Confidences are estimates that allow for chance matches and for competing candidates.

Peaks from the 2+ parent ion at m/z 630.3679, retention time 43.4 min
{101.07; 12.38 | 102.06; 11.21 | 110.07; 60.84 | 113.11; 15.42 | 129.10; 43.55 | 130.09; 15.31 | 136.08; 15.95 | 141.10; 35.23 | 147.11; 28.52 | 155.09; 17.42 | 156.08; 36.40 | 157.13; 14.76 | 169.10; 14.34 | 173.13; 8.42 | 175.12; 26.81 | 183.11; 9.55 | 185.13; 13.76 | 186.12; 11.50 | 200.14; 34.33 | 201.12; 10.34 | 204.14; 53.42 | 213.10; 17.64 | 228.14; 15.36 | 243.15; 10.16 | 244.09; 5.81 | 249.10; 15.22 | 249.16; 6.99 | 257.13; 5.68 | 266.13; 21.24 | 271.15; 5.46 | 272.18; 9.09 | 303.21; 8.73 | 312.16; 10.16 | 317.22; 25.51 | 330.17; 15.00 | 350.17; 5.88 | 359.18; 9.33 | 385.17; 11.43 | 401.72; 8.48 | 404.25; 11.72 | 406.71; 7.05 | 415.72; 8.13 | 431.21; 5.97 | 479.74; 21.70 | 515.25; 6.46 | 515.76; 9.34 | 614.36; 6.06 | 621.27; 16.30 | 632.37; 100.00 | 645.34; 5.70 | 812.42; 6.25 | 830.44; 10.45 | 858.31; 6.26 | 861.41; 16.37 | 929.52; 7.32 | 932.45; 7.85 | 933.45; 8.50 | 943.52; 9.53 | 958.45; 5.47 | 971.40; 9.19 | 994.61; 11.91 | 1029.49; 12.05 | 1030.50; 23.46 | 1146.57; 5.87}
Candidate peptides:
#1 HQHLNSLILGK | 99%
Error: +5.3 ppm
Explained intensity: 35%
Backbone bonds with an ion: 6 of 10
Measured neutral mass: 1258.721 Da
Residues the ladder does not order: H1-Q2, H3-S6
Peak labels: Q immonium 101.07 | H immonium 110.07 | y1-H2O 129.10 | y1-NH3 130.09 | y1 147.11 | y2-H2O 186.12 | y2 204.14 | b2-NH3 249.10 | b2 266.13 | y3 317.22 | b6-H2O++ 350.17 | b6++ 359.18 | b3-H2O 385.17 | b7-H2O++ 406.71 | b7++ 415.72 | b7-H2O 812.42 | b7 830.44 | b8 943.52 | y9 994.61

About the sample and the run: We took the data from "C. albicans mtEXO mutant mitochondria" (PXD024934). The sample material stems from Candida albicans. Experimental condition: material: isolated mitochondria; extract: FASP trypsin digest. enzyme=trypsin. MS2 spectra: HCD, acquired on LTQ Orbitrap Elite.